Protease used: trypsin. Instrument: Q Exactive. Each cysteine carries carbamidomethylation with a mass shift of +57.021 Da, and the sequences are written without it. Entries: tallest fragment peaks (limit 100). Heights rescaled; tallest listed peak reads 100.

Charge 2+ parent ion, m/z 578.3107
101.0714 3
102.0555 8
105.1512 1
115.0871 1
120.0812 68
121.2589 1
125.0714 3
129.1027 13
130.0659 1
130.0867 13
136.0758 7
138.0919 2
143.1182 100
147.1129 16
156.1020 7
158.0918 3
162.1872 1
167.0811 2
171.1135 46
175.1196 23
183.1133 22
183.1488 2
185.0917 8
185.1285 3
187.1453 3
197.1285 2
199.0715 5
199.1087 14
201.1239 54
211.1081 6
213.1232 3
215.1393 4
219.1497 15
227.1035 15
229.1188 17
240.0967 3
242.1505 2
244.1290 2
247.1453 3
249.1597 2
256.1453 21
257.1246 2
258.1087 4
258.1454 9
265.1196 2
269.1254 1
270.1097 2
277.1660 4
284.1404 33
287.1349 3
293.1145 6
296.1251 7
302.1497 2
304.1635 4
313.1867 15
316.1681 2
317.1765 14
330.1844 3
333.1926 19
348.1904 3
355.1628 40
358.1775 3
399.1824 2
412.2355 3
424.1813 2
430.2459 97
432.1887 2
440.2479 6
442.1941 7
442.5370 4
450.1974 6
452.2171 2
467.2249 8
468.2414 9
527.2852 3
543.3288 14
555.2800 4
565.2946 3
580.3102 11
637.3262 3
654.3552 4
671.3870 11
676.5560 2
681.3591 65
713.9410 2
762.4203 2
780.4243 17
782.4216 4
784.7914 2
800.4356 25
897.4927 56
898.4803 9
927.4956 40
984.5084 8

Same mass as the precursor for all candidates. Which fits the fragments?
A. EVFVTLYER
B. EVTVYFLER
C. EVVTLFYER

Pick A, EVFVTLYER. How many b and y ions match? 8 for A, 4 for B and 5 for C.

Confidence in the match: 99%
Peak assignments: 120.0812 (imm. F); 681.3591 (y5); 201.1239 (a2); 927.4956 (y7); 175.1196 (y1); 229.1188 (b2); 780.4243 (y6); 580.3102 (y4); 467.2249 (y3); 102.0555 (a1); 136.0758 (imm. Y); 211.1081 (b2-H2O); 450.1974 (y3-NH3); 304.1635 (y2); 348.1904 (a3); 358.1775 (b3-H2O); 158.0918 (y1-NH3); 287.1349 (y2-NH3); 762.4203 (y6-H2O)
Likely interfering peptide: GLSPEQLPWK (2+, m/z 577.82): 147.1129 (y1); 171.1135 (b2); 258.1454 (b3); 333.1926 (y2); 430.2459 (y3); 543.3288 (y4); 671.3870 (y5); 800.4356 (y6)